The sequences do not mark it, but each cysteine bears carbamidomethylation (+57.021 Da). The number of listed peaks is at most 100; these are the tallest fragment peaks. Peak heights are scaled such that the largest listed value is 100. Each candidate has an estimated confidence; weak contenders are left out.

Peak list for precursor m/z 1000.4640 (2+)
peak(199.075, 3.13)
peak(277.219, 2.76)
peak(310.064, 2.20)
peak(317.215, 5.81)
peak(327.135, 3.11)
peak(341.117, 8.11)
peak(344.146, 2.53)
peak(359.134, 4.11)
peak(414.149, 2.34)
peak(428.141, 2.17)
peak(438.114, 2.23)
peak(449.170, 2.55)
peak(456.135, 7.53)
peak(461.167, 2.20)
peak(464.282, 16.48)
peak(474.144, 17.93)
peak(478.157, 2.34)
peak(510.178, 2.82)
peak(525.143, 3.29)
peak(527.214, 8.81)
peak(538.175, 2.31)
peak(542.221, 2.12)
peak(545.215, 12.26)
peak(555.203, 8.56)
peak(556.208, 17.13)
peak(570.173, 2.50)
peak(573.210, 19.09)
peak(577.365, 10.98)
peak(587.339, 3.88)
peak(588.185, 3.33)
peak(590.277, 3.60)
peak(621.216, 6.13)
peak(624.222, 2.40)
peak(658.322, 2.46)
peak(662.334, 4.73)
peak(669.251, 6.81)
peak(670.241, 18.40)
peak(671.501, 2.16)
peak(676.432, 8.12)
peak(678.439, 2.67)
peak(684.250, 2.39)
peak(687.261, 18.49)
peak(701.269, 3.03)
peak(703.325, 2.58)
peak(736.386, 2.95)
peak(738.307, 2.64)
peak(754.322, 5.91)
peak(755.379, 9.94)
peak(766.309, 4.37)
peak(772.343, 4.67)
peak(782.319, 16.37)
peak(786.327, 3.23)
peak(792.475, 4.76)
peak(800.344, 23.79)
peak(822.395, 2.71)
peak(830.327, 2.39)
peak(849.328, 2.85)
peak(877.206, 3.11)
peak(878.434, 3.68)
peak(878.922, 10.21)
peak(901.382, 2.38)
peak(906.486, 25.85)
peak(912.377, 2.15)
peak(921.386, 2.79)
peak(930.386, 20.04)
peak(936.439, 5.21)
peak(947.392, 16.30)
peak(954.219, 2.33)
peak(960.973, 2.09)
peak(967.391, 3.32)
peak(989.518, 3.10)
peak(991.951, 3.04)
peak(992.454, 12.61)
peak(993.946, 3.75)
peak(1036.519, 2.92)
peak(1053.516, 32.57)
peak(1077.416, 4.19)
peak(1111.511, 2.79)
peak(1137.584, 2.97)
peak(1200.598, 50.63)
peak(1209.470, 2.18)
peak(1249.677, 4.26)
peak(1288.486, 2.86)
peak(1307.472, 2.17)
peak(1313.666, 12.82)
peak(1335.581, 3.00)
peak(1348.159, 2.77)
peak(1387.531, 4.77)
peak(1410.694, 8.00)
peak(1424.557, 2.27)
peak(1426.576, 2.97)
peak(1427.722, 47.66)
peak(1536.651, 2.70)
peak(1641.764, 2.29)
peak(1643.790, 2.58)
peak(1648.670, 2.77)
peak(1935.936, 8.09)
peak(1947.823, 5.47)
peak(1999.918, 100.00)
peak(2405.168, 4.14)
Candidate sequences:
1. EDNDVNLFM(ox)DDVIFGLK: 99%
Modified residues: oxidation on M9 | Share of listed intensity explained: 69% | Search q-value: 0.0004 | Precursor neutral mass: 1998.913 Da | Order not fixed by the main ion series: E1-D2, N3-D4, G15-K17
Peak identities:
mz,ion
1999.918,parent
1200.598,y10
1427.722,y12
1053.516,y9
906.486,y8
800.344,b7
930.386,b8-17
573.210,b5
687.261,b6
670.241,b6-17
474.144,b4
464.282,y4
782.319,b7-18
947.392,b8
1313.666,y11
545.215,a5
577.365,y5
755.379,y13-17(2+)
555.203,b5-18
676.432,y6
1410.694,y12-17
456.135,b4-18
669.251,b6-18
317.215,y3
772.343,a7
1249.677,y11-64
1077.416,b9-17
878.434,y15(2+)
989.518,y9-64
991.951,parent-17(2+)
1036.519,y9-17
1536.651,b13
1209.470,b10
1307.472,b11-17

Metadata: Peptides were produced with trypsin as the protease. Note that the instrument was timsTOF Pro.